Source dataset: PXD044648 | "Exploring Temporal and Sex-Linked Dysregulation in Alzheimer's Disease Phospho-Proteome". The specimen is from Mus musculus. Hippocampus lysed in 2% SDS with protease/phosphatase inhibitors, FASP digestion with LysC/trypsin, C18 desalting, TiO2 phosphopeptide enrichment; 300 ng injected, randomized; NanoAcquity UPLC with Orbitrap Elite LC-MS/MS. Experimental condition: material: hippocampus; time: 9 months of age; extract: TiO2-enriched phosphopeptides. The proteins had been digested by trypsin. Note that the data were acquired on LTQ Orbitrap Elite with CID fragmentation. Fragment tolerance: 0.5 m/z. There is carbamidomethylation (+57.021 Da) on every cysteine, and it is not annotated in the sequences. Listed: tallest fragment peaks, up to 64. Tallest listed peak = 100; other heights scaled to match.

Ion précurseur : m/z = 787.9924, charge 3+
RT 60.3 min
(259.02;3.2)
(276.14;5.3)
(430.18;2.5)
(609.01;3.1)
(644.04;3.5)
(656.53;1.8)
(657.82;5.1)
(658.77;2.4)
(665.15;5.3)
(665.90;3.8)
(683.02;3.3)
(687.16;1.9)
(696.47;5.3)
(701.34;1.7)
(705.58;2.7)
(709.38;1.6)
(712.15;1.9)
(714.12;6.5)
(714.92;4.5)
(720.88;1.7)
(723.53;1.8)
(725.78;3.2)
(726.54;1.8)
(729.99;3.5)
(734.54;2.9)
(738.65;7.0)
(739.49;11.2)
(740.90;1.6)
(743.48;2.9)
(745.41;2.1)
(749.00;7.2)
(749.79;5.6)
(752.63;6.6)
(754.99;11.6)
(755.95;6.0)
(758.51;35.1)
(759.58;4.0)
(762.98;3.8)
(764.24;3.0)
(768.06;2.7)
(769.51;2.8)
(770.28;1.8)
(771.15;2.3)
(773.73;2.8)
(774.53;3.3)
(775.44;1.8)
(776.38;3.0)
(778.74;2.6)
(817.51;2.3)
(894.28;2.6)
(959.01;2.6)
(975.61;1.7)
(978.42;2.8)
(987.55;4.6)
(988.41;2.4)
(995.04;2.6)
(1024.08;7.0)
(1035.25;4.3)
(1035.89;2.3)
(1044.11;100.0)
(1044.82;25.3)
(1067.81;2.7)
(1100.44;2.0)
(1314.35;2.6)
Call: SSTLTGSRLAAAEEES(+79.97)GM(+15.99)SSS(+79.97)K (10%) or SSTLTGSRLAAAEEESGM(+15.99)SS(+79.97)S(+79.97)K (5%) or SSTLTGSRLAAAEEESGM(+15.99)S(+79.97)SS(+79.97)K (5%) or SSTLTGSRLAAAEEES(+79.97)GM(+15.99)SS(+79.97)SK (5%) or something unlisted (75%)
Positional isomers that this scan does not fully resolve.
Neutral mass: 2360.955 Da
What each peak is, assuming the first: {"276.14": "b3", "739.49": "b21+++", "754.99": "p-H3PO4+++", "987.55": "y18++", "995.04": "y19-H3PO4++", "1044.11": "y19++"}